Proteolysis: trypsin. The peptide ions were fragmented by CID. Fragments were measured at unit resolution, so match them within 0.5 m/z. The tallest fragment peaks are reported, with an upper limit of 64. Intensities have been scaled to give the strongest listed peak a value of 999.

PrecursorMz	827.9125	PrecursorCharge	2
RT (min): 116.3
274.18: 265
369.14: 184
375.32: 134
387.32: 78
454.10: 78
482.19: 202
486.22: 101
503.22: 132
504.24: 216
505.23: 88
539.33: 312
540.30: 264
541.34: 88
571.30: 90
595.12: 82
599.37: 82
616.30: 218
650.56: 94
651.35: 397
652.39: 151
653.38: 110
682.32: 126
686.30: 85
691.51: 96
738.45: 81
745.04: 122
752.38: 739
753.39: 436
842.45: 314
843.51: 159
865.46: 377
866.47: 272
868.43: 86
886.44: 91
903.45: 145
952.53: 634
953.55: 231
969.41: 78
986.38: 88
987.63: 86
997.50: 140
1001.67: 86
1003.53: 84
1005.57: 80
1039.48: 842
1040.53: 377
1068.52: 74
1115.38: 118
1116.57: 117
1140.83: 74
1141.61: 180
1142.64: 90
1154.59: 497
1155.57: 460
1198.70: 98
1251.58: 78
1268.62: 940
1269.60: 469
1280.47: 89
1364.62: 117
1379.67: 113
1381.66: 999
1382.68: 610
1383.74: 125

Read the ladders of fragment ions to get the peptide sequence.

Precursor: m/z 827.9125; charge: 2+; neutral mass: 1653.810 Da.

Start at 19.018 (water plus a proton) and follow the y series from the C-terminus:
y? 375.32: +356.30 = an unresolved gap
y? 504.24: +128.92 = E
y? 651.35: +147.11 = F
y? 752.38: +101.03 = T
y? 865.46: +113.08 = L/I
y? 952.53: +87.07 = S
y? 1039.48: +86.95 = S
y? 1154.59: +115.11 = D
y? 1268.62: +114.03 = N
y? 1381.66: +113.04 = L/I
The gap from the last y ion to the whole peptide (MH+) is 273.16, which corresponds to possibly C(+57.02) + L/I, or S + W (order not shown)

Take a proton (1.007) as the start and read the b series from the N-terminus:
b2 274.18: +273.17 = possibly C(+57.02) + L/I, or S + W (order not shown)
b3 387.32: +113.14 = L/I
b5 616.30: +228.98 = possibly D + N, or K/Q + T (order not shown)
b? 903.45: +287.15 = possibly M + R, or T + W (order not shown)
b? 1280.47: +377.02 = an unresolved gap
b? 1379.67: +99.20 = V
The last b ion falls 257.14 short of MH+ minus water, which corresponds to possibly A + W, or C(+57.02) + P, or E + K/Q, or R + T (order not shown)

Reading, N- to C-terminus: <273.17>LNDSSLTFEV<257.14> (unresolved stretches are given as masses). I and L are not distinguished.

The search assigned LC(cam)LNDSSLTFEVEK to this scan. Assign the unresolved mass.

- LC(cam): calculated 273.115, observed 273.17
- EK: calculated 257.138, observed 257.14
The peptide's calculated mass is 1653.792 Da.

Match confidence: 0.90
Fragment ions: y3 = 375.32; y4 = 504.24; y5 = 651.35; y6 = 752.38; y7 = 865.46; y8 = 952.53; y9 = 1039.48; y10 = 1154.59; y11 = 1268.62; y12 = 1381.66; y12²⁺ = 691.51; b2 = 274.18; b3 = 387.32; b5 = 616.30; b8 = 903.45; b11 = 1280.47; b12 = 1379.67; y4-H2O = 486.22; y11-NH3 = 1251.58; b3-H2O = 369.14; b5-NH3 = 599.37; b6-NH3 = 686.30; b8-NH3 = 886.44; b9-H2O = 986.38; y4+i = 505.23; y5+i = 652.39; y6+i = 753.39; y8+i = 953.55; y9+i = 1040.53; y11+i = 1269.60; y12+i = 1382.68